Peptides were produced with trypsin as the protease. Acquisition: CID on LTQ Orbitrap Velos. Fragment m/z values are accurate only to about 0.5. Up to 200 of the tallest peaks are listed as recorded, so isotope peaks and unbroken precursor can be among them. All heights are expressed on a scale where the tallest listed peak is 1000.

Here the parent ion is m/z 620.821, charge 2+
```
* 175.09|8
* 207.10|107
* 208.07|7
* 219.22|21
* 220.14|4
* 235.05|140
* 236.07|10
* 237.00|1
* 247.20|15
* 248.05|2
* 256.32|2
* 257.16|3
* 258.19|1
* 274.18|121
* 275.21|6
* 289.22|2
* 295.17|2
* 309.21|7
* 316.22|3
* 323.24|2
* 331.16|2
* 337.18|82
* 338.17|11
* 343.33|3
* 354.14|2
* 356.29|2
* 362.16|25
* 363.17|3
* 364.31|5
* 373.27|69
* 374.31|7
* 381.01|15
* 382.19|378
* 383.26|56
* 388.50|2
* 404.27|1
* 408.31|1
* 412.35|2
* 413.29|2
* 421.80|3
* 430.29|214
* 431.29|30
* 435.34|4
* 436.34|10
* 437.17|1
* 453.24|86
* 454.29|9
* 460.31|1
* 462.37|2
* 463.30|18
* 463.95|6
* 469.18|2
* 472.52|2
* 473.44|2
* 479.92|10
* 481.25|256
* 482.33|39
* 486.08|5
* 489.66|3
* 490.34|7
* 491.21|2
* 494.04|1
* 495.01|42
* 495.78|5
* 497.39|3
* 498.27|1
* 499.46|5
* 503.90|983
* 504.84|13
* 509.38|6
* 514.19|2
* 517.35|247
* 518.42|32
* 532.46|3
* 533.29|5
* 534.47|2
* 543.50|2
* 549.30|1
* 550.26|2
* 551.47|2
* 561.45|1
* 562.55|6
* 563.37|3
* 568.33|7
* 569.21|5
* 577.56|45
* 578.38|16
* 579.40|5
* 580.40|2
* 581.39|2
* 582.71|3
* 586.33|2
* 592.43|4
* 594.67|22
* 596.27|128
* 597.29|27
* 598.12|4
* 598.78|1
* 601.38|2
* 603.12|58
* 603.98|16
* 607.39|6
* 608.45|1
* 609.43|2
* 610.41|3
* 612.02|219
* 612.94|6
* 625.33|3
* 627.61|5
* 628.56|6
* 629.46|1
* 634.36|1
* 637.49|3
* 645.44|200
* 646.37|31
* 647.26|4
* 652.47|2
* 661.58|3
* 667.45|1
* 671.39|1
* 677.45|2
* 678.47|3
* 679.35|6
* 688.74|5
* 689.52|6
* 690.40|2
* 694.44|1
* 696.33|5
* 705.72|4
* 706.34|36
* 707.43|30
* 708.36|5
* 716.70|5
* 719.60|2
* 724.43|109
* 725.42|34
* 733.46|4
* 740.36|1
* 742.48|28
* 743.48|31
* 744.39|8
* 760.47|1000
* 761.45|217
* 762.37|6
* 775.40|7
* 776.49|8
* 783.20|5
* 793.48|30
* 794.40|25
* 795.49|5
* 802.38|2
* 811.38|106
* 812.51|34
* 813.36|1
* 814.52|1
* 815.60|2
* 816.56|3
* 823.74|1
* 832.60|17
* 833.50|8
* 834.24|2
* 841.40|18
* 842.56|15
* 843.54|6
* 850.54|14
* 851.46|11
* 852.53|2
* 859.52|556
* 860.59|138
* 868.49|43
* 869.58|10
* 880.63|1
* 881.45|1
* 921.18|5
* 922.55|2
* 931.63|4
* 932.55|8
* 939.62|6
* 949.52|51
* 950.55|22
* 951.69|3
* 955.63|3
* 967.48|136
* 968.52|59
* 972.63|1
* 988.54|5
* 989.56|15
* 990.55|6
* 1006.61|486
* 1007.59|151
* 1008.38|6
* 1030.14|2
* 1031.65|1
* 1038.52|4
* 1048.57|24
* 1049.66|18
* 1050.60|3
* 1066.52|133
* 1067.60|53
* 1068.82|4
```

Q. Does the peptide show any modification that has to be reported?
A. No modification to report.

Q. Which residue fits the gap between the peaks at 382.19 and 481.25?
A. It works out to 99.06, which fits valine (V) (residue mass 99.07).

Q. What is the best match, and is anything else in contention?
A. SFFVDQSGVVR
Reliability: confident, 99%

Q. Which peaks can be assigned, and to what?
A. a2 207.10, b2 235.05, y2 274.18, y3 373.27, y3 M+1 374.31, b3 382.19, b3 M+1 383.26, y4 430.29, y4 M+1 431.29, a4 453.24, b4 481.25, b4 M+1 482.33, y9++ 503.90, y5 517.35, y5 M+1 518.42, y10++ 577.56, b5 596.27, b5 M+1 597.29, precursor-H2O++ 612.02, y6 645.44, y6 M+1 646.37, b6-H2O 706.34, b6 724.43, b6 M+1 725.42, y7-H2O 742.48, y7-NH3 743.48, y7-NH3 M+1 744.39, y7 760.47, y7 M+1 761.45, b7-H2O 793.48, b7 811.38, b7 M+1 812.51, y8 859.52, y8 M+1 860.59, b8 868.49, b8 M+1 869.58, b9-H2O 949.52, b9 967.48, b9 M+1 968.52, y9 1006.61, y9 M+1 1007.59, b10-H2O 1048.57, b10-H2O M+1 1049.66, b10 1066.52, b10 M+1 1067.60

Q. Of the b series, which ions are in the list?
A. b2, b3, b4, b5, b6, b7, b8, b9 and b10.

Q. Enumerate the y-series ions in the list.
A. y2, y3, y4, y5, y6, y7, y8, y9 and y10.